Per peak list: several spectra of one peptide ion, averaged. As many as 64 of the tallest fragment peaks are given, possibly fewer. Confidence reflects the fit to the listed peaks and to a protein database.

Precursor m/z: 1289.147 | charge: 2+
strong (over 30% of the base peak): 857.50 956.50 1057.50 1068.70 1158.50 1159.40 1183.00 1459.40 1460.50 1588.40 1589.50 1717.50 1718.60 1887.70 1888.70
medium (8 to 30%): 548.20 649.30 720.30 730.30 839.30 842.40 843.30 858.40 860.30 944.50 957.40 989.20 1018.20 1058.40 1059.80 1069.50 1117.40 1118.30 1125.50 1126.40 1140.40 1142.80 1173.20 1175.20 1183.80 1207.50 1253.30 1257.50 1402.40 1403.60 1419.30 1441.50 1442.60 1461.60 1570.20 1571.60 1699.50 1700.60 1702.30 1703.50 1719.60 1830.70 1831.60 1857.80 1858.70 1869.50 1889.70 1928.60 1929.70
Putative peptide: VINDTFGIEEGLMTTVHATTATQK
How sure: near certain
PTMs: none; Elemental formula: C111H181N29O39S; Calculated monoisotopic mass: 2576.2792 Da; Share of listed intensity explained: 73%
Fragment matches: 1717.50 y16; 1459.40 y14; 857.50 y8; 1158.50 y11; 1068.70 y20++; 1718.60 y16 13C; 1588.40 y15; 1887.70 y18; 1460.50 y14 13C; 1589.50 y15 13C; 1888.70 y18 13C; 1057.50 y10; 956.50 y9; 1159.40 y11 13C; 1183.00 y22++; 858.40 y8 13C; 1402.40 y13 or b13-NH3; 720.30 y7; 649.30 y6; 1857.80 b17; 1058.40 y10 13C; 1858.70 b17 13C; 1018.20 y19++; 1830.70 y17; 860.30 b8; 839.30 y8-H2O; 1118.30 b10; 843.30 b8-NH3; 1571.60 y15-NH3; 842.40 b8-H2O; 1140.40 y11-H2O; 944.50 y18++; 1831.60 y17 13C; 989.20 b9; 957.40 y9 13C; 548.20 y5; 730.30 b7-NH3 or y14++

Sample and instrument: Sampled organism(s): Schizosaccharomyces pombe. MS2 fragmentation method: CID. Fragment m/z values are accurate only to about 0.5.